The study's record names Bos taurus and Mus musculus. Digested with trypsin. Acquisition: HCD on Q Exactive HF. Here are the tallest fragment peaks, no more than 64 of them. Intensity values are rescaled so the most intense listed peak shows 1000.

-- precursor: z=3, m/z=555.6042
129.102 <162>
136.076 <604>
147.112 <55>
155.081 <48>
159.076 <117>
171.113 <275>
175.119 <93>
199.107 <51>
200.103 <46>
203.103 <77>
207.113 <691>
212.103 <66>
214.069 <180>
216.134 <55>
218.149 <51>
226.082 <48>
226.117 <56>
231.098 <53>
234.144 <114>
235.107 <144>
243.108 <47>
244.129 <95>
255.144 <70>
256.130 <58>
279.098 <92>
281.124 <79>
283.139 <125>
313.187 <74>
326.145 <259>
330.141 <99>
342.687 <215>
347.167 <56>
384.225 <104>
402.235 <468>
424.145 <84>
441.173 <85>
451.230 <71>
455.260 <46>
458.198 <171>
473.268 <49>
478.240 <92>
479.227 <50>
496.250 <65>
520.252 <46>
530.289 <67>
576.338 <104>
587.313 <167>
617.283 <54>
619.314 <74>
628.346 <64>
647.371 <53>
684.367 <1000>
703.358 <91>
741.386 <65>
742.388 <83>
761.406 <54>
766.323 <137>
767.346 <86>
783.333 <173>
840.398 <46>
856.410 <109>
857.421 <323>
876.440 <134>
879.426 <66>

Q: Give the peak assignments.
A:
147.112 → y1 +K
234.144 → y2 +S
402.235 → y4 +PA
473.268 → y5 +A
530.289 → y6 +G
587.313 → y7 +G
684.367 → y8 +P
342.687 → y8^2
159.076 → b2 +AS
330.141 → b4 +GN
458.198 → b5 +Q
783.333 → b9
129.102 → y1-H2O
216.134 → y2-H2O
384.225 → y4-H2O
455.260 → y5-H2O
441.173 → b5-NH3
212.103 → int. PGG
226.117 → int. GAP
256.130 → int. TPG
283.139 → int. QPG
326.145 → int. PGGN
451.230 → int. PGGAPA

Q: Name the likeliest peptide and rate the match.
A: ASGNQPGGNPTPGGAPASK (99%)

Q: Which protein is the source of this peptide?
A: Phosphodiesterase (Pde6a, Q8K0A8, Mus musculus), residues 837 to 855.

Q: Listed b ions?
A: b2, b4, b5 and b9.